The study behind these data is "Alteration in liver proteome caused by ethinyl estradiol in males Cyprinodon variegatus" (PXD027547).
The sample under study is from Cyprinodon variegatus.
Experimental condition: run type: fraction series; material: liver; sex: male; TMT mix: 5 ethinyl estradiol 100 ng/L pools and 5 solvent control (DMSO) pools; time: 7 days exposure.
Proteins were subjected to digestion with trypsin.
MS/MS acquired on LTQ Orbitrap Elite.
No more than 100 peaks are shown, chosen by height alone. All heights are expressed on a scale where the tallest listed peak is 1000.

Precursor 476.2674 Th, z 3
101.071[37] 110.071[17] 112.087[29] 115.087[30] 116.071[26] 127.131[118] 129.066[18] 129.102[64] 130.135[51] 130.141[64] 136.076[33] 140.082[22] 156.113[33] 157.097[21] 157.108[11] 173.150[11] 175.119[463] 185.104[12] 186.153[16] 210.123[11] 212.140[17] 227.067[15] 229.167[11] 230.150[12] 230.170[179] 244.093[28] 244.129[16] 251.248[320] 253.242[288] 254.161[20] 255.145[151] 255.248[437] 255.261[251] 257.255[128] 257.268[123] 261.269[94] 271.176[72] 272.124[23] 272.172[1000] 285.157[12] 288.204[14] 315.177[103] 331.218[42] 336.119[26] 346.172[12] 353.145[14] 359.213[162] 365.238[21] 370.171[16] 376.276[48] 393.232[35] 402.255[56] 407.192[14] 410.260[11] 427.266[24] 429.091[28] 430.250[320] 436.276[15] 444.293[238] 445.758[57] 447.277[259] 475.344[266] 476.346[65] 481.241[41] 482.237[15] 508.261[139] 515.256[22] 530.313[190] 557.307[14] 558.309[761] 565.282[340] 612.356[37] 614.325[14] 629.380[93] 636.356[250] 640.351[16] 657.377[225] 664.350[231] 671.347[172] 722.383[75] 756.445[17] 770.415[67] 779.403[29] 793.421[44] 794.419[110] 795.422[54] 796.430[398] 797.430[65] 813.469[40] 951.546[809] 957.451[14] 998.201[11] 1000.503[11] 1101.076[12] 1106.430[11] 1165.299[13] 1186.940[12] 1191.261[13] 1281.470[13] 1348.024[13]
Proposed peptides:
1. [+229.1629]-EAQVVGVQDPR: secure
Chemical formula: C58[13C]4H104N17[15N]O20
Error: +1.7 ppm
Intensity explained: 42%
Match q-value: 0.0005
Source protein: Medium-chain acyl-CoA ligase ACSF2, mitochondrial (A0A3Q2E2I4)
Location: 532-542
Taxon: Cyprinodon variegatus
Precursor neutral mass: 1425.780 Da
Identified fragments:
  101.071 immonium Q
  112.087 immonium R-NH3
  127.131 reporter
  129.102 internal VG-CO
  130.135 reporter
  130.141 reporter
  157.097 internal VG
  157.108 y1-H2O
  175.119 y1
  230.170 tag ion
  244.093 internal QD
  254.161 y2-H2O
  255.145 y2-NH3
  272.172 y2
  285.157 internal GVQ
  331.218 a1
  359.213 b1
  370.171 y3-NH3
  402.255 a2
  430.250 b2
  515.256 y4
  530.313 a3
  558.309 b3
  614.325 y5
  629.380 a4
  640.351 b4-NH3
  657.377 b4
  671.347 y6
  756.445 b5
  770.415 y7
  813.469 b6